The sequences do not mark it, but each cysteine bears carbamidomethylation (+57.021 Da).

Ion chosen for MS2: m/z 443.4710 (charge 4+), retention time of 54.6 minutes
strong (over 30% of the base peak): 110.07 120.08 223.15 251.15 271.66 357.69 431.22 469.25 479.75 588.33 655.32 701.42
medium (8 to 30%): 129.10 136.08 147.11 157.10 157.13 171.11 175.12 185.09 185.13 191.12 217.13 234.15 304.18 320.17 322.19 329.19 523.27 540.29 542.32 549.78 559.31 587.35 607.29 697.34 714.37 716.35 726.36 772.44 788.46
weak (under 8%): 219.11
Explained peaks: 175.12 (y_1 +R) | 329.19 (y_3 +PG) | 542.32 (y_5 +GR) | 271.66 (y_5(2+)) | 714.37 (y_7 +GN[+0.9840]) | 357.69 (y_7(2+)) | 431.22 (y_8(2+) +F) | 479.75 (y_9(2+) +P) | 320.17 (y_9(3+)) | 523.27 (y_10(2+) +S) | 251.15 (b_2 +HI) | 322.19 (b_3 +A) | 469.25 (b_4 +F) | 540.29 (b_5 +A) | 655.32 (b_6 +D) | 726.36 (b_7 +A) | 697.34 (y_7-NH3) | 549.78 (y_11-H2O(2+)) | 607.29 (y_12-H2O(2+)) | 716.35 (y_14-H2O(2+)) | 304.18 (b_3-H2O) | 223.15 (a_2) | 157.10 (int SP-CO) | 157.13 (int IA-CO) | 185.09 (int SP) | 185.13 (int IA) | 191.12 (int AF-CO) | 219.11 (int AF) | 110.07 (imm H) | 120.08 (imm F)
Likeliest peptide: HIAFADASPFGN[+0.9840]GRPGR, 99%
Mods: deamidation on N12; Matched intensity: 76%; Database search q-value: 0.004; Order not fixed by the main ion series: H1-I2, G11-N12, G13-R14, P15-G16

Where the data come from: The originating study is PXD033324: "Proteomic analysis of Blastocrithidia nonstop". Proteomic analysis of the trypanosomatid Blastocrithidia nonstop (strain p57), which uses an unusual genetic code, was carried out to confirm that in-frame stop codons are translated. there are no comparison groups. The peptides result from digestion with trypsin. Acquired on LTQ Orbitrap Elite with HCD.